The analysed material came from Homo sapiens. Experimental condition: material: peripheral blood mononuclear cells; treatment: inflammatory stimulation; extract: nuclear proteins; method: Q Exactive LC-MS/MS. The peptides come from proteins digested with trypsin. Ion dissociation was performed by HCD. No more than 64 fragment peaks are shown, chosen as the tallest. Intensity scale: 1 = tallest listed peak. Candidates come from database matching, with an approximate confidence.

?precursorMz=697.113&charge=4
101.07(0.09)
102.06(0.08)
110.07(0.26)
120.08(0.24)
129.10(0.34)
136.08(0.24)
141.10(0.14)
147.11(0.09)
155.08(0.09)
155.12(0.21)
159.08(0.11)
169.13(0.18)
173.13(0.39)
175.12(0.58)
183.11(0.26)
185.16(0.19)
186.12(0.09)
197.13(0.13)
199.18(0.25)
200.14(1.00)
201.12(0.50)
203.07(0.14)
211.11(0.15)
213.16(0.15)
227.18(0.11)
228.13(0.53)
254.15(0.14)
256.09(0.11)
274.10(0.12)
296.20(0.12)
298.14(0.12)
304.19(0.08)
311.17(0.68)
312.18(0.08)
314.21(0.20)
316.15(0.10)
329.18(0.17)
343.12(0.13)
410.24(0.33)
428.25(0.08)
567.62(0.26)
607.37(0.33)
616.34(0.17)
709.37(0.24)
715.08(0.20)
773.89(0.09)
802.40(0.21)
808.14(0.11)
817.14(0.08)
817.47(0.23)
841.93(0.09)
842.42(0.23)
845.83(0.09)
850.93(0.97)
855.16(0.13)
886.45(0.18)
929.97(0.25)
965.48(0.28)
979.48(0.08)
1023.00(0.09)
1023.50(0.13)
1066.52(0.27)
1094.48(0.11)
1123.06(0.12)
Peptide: NLTVILSDASAPGEGEHKIMDYIRR (prob. 99%)
Elemental formula: C120H197N35O39S
Calculated mass: 2784.4229 Da
Explained intensity: 79%
Bonds covered: 16 of 24
Protein: 5'-3' exoribonuclease 2 (XRN2, Q9H0D6)
Position in protein: 190-214
Explained peaks:
m/z 175.12: y1
m/z 607.37: y4
m/z 304.19: y4^2+
m/z 616.34: y9^2+
m/z 709.37: y11^2+
m/z 773.89: y12^2+
m/z 802.40: y13^2+
m/z 850.93: y14^2+
m/z 567.62: y14^3+
m/z 886.45: y15^2+
m/z 929.97: y16^2+
m/z 965.48: y17^2+
m/z 1023.00: y18^2+
m/z 1066.52: y19^2+
m/z 1123.06: y20^2+
m/z 228.13: b2
m/z 329.18: b3
m/z 428.25: b4
m/z 841.93: y14-H2O^2+
m/z 842.42: y14-NH3^2+
m/z 211.11: b2-NH3
m/z 311.17: b3-H2O
m/z 410.24: b4-H2O
m/z 200.14: a2
m/z 155.08: int. PG
m/z 159.08: int. AS
m/z 173.13: int. TV-CO
m/z 183.11: int. TV-H2O
m/z 185.16: int. VI-CO
m/z 199.18: int. IL-CO
m/z 201.12: int. TV
m/z 203.07: int. SD
m/z 213.16: int. VI
m/z 227.18: int. IL
m/z 256.09: int. SDA-H2O
m/z 274.10: int. SDA
m/z 296.20: int. LTV-H2O
m/z 298.14: int. LSD-H2O
m/z 314.21: int. LTV
m/z 316.15: int. LSD
m/z 102.06: E immonium
m/z 110.07: H immonium
m/z 136.08: Y immonium
m/z 1023.50: y18^2+ iso1